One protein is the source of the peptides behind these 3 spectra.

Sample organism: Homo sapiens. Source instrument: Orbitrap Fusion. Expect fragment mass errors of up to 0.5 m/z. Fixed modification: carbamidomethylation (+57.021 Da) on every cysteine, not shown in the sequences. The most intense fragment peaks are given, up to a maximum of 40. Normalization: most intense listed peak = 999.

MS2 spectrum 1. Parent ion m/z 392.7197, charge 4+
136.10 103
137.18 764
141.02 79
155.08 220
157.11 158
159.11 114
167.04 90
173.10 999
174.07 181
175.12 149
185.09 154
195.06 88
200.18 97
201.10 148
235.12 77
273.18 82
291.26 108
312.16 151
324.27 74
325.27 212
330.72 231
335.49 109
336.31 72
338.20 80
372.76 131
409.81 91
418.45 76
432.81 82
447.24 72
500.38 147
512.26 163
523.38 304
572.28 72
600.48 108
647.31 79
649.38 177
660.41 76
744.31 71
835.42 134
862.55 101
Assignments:
m/z 155.08: y1 +K[Label:13C(6)15N(2)]
m/z 291.26: y2 +K[Label:13C(6)15N(2)]
m/z 862.55: y7
m/z 500.38: y8^2 +H
m/z 600.48: y10^2 +SI
m/z 201.10: b2 +SL
m/z 137.18: y1-H2O
m/z 273.18: y2-H2O
m/z 173.10: a2
m/z 136.10: imm Y
Best candidate: SLAPSIHGHDYVK[Label:13C(6)15N(2)]K[Label:13C(6)15N(2)], probability 0.99

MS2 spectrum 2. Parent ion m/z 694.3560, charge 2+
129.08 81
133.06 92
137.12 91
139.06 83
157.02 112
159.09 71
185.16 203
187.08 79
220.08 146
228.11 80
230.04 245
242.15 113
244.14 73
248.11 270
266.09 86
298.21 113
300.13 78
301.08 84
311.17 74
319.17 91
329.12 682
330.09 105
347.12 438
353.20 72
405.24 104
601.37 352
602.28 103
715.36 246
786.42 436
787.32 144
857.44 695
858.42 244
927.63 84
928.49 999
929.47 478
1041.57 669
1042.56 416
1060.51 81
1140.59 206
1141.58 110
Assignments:
m/z 185.16: y1 +R[Label:13C(6)15N(4)]
m/z 242.15: y2 +G
m/z 405.24: y3 +Y
m/z 601.37: y5 +PV
m/z 715.36: y6 +N
m/z 786.42: y7 +A
m/z 857.44: y8 +A
m/z 928.49: y9 +A
m/z 1041.57: y10 +L
m/z 1140.59: y11 +V
m/z 248.11: b2 +CS
m/z 347.12: b3 +V
m/z 230.04: b2-H2O
m/z 329.12: b3-H2O
m/z 133.06: a1
m/z 220.08: a2
m/z 319.17: a3
m/z 858.42: y8+i
m/z 929.47: y9+i
m/z 1042.56: y10+i
m/z 1141.58: y11+i
Best candidate: CSVLAAANPVYGR[Label:13C(6)15N(4)], probability 0.99

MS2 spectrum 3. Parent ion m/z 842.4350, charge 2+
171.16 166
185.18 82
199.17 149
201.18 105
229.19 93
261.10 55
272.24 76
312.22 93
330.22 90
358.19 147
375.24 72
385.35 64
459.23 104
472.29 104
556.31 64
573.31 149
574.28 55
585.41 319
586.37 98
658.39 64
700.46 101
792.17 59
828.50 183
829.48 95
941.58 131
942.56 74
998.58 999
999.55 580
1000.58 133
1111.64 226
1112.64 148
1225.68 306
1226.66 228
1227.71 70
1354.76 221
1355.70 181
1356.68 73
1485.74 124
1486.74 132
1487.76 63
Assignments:
m/z 185.18: y1 +R[Label:13C(6)15N(4)]
m/z 272.24: y2 +S
m/z 385.35: y3 +L
m/z 585.41: y5 +SL
m/z 700.46: y6 +D
m/z 828.50: y7 +Q
m/z 941.58: y8 +L
m/z 998.58: y9 +G
m/z 1111.64: y10 +I
m/z 1225.68: y11 +N
m/z 1354.76: y12 +E
m/z 1485.74: y13 +M
m/z 792.17: y14^2 +P
m/z 199.17: b2 +TP
m/z 330.22: b3 +M
m/z 459.23: b4 +E
m/z 573.31: b5 +N
m/z 312.22: b3-H2O
m/z 556.31: b5-NH3
m/z 171.16: a2
m/z 658.39: a6
m/z 574.28: b5+i
m/z 586.37: y5+i
m/z 829.48: y7+i
m/z 942.56: y8+i
m/z 999.55: y9+i
m/z 1112.64: y10+i
m/z 1226.66: y11+i
m/z 1355.70: y12+i
m/z 1486.74: y13+i
Best candidate: TPMENIGLQDSLLSR[Label:13C(6)15N(4)], probability 0.99

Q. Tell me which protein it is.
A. DNA replication licensing factor MCM3 (MCM3, P25205).

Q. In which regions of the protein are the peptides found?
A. SLAPSIHGHDYVKK (302-315), CSVLAAANPVYGR (446-458), TPMENIGLQDSLLSR (464-478).

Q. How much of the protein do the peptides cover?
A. 42 of the 808 residues, or 5%.